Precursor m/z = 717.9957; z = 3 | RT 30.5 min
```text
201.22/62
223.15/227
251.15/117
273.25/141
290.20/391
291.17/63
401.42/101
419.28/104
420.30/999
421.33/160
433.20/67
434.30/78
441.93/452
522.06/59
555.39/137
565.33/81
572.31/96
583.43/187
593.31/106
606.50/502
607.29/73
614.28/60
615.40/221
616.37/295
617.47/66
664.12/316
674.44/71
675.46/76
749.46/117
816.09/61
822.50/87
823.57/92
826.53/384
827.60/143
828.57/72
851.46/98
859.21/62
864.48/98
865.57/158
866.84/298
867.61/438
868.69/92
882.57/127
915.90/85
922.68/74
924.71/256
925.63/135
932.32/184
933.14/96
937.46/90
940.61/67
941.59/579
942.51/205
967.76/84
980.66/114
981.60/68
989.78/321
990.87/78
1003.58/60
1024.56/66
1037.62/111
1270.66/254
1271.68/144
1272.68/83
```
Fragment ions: 290.20 y2; 419.28 y3; 882.57 y7; 441.93 y7²⁺; 606.50 y10²⁺; 664.12 y11²⁺; 866.84 y14²⁺; 420.30 b1; 583.43 b2; 826.53 b4; 941.59 b5; 1270.66 b8; 867.61 b12²⁺; 932.32 b13²⁺; 989.78 b14²⁺; 273.25 y2-NH3; 615.40 y5-NH3; 864.48 y7-H2O; 565.33 b2-H2O; 1024.56 b6-H2O; 980.66 b14-H2O²⁺; 555.39 a2; 421.33 b1+i; 827.60 b4+i; 942.51 b5+i; 1271.68 b8+i
Best candidate: (itraq8)-DYQDDTLDSYGREDR (confidence 0.99)
Molecular formula: C82[13C]7H134N25[15N]O36
Monoisotopic mass: 2150.9659 Da
Precursor error: -0.3 ppm
Bond coverage: 8 of 14

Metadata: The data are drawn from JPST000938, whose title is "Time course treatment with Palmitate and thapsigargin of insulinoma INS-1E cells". This one is from Rattus rattus. Sample conditions: material: INS-1E insulinoma cells; strain: INS-1E. The protease here was trypsin. MS instrument: LTQ Orbitrap Velos | fragmentation: CID. Fragments were measured at unit resolution, so match them within 0.5 m/z.